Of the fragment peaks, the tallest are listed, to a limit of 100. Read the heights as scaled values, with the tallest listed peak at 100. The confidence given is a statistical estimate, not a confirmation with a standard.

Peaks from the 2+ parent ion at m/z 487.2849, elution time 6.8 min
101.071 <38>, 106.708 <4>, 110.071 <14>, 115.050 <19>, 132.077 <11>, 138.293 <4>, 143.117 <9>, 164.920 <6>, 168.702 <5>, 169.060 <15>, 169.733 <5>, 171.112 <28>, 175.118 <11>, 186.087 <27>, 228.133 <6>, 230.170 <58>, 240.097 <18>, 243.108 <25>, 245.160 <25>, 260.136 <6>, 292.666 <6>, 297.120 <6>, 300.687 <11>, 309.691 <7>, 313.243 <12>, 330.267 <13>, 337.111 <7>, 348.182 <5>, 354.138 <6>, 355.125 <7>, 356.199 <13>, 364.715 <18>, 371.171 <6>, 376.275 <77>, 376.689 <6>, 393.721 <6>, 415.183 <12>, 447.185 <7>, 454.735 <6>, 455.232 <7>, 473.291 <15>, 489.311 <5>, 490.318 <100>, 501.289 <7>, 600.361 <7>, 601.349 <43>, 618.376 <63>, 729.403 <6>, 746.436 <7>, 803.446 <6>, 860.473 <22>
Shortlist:
  IGGQQNK(tmt) - very strong
Calculated mass: 972.5555 Da
Mass error: -0.3 ppm
Matched intensity: 66%
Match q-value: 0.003
Source protein: Macrophage migration inhibitory factor (MIF, Q02960)
Observed mass: 972.555 Da
Peaks accounted for: immonium Q at 101.071 | int(GG) at 115.050 | a2 at 143.117 | b2 at 171.112 | int(GQ) at 186.087 | b3 at 228.133 | tag ion at 230.170 | int(QN) at 243.108 | y1 at 376.275 | y5-NH3^2+ at 393.721 | y2-NH3 at 473.291 | y2 at 490.318 | y3-H2O at 600.361 | y3-NH3 at 601.349 | y3 at 618.376 | y4-NH3 at 729.403 | y4 at 746.436 | y5 at 803.446 | y6 at 860.473

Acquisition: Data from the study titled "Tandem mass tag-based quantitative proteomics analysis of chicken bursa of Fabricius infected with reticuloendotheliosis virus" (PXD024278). Species of origin: Gallus gallus. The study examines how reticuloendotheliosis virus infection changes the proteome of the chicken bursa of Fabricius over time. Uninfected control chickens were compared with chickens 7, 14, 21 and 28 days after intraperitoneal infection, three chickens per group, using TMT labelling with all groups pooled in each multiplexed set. Sample conditions: strain: specific-pathogen-free chicken; material: bursa of Fabricius; fraction: 8. The protease used was trypsin. Instrument and fragmentation method: Q Exactive Plus, HCD.